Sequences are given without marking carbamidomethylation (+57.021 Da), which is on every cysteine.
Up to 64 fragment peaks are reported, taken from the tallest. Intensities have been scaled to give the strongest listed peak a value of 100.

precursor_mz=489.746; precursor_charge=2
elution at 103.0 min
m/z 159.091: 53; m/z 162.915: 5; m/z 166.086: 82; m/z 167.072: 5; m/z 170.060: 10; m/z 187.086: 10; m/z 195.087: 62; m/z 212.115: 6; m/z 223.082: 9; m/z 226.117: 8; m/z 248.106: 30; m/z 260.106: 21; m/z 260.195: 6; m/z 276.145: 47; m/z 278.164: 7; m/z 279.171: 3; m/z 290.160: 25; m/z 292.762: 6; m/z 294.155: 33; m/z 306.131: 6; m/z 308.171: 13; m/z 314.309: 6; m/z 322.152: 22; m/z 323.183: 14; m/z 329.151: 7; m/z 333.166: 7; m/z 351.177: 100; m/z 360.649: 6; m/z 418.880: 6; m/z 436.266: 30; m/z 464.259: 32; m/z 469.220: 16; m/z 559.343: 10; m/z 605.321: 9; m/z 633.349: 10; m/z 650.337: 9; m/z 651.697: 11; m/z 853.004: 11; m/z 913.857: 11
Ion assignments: y1 +F (166.086) | y2 +Y (329.151) | b3 +GVH (294.155) | b4 +G (351.177) | b5 +I (464.259) | b6 +W (650.337) | b3-H2O (276.145) | b4-H2O (333.166) | a4 (323.183) | a5 (436.266) | internal HG (195.087) | internal HGI (308.171) | Imm-W (159.091)
Sequences that fit:
- GVHGIWYF (confidence 98%)
Mods: none
Molecular formula: C50H63N11O10
Matched intensity: 64%
Bonds covered: 5 of 7
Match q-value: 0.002
Observed mass: 977.477 Da

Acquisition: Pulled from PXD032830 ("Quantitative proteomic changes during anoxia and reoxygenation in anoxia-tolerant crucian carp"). Conditions of this sample: organism: Carassius carassius. Digestion enzyme: trypsin. MS/MS acquired on Q Exactive.